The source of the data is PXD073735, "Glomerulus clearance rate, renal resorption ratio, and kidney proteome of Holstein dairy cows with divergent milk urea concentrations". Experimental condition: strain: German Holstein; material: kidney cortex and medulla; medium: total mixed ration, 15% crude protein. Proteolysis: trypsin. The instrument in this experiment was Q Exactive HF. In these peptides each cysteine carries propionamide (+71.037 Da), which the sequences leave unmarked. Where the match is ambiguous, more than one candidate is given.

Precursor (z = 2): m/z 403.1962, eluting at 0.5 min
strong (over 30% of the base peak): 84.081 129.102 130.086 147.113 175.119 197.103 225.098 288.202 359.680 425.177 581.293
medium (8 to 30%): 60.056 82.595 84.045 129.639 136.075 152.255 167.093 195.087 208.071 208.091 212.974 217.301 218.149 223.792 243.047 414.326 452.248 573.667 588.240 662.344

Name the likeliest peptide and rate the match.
{"SHEAYAK": 0.99}

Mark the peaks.
84.045,imm(E-18)
84.081,imm(K-17)
129.102,y(1)-18
130.086,y(1)-17
136.075,imm(Y)
147.113,y(1)
197.103,a(2)
218.149,y(2)
225.098,b(2)
359.680,y(6)(2+)
425.177,b(4)
452.248,y(4)
581.293,y(5)
588.240,b(5)

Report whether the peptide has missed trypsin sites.
No missed sites.

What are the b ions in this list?
b2, b4 and b5.

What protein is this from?
Sarcosine dehydrogenase (SARDH, E1BB28), residues 461 to 467.

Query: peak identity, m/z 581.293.
Peak m/z 581.293 -> y(5): the last 5 residues (EAYAK), charge 1+.